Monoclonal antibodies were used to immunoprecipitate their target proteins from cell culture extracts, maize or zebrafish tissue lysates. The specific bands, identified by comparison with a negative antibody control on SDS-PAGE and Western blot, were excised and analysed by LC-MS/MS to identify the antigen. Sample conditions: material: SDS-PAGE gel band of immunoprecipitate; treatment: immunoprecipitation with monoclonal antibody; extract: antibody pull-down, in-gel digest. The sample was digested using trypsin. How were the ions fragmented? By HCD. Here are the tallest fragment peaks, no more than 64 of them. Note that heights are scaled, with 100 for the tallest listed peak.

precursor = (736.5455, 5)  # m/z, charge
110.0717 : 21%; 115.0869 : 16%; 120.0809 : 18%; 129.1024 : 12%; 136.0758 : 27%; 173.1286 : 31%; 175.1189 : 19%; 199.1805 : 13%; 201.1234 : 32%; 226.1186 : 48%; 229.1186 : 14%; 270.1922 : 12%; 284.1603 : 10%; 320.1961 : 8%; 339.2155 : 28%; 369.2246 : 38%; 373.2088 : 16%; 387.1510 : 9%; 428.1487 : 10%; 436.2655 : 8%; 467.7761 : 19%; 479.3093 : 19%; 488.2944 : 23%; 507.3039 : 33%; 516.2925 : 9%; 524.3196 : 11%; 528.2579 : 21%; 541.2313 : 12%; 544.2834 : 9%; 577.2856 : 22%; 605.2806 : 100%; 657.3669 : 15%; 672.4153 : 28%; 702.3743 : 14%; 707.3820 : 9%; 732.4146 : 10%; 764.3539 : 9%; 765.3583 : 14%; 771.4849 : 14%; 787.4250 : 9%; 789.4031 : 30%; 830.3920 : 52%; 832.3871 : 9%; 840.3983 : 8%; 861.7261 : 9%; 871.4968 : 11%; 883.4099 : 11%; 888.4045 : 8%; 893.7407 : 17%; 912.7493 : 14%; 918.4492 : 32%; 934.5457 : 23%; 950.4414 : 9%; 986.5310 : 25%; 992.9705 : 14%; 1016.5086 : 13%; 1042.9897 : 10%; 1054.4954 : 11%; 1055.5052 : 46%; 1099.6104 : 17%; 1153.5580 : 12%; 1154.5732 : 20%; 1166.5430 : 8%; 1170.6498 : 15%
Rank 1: RLS(+79.97)PAPQLGPSSDAHTSYYSESLVHESWFPPR
Est. probability: 98%
Next best: n/a
Elemental formula: C162H237N44O53P
Calculated monoisotopic mass: 3677.6940 Da
Precursor error: -0.8 ppm
Share of listed intensity explained: 61%
Observed mass: 3677.691 Da
Annotated peaks:
175.1189	y1
369.2246	y3
516.2925	y4
702.3743	y5
789.4031	y6
918.4492	y7
1055.5052	y8
528.2579	y8++
1154.5732	y9
1042.9897	y17++
832.3871	y21+++
893.7407	y23+++
912.7493	y24+++
950.4414	y25+++
270.1922	b2
605.2806	b5
830.3920	b7
339.2155	b3-H3PO4
436.2655	b4-H3PO4
507.3039	b5-H3PO4
732.4146	b7-H3PO4
577.2856	a5
173.1286	int. SL-CO
201.1234	int. SL
226.1186	int. PQ
387.1510	int. PSSD
110.0717	Imm-H
120.0809	Imm-F
136.0758	Imm-Y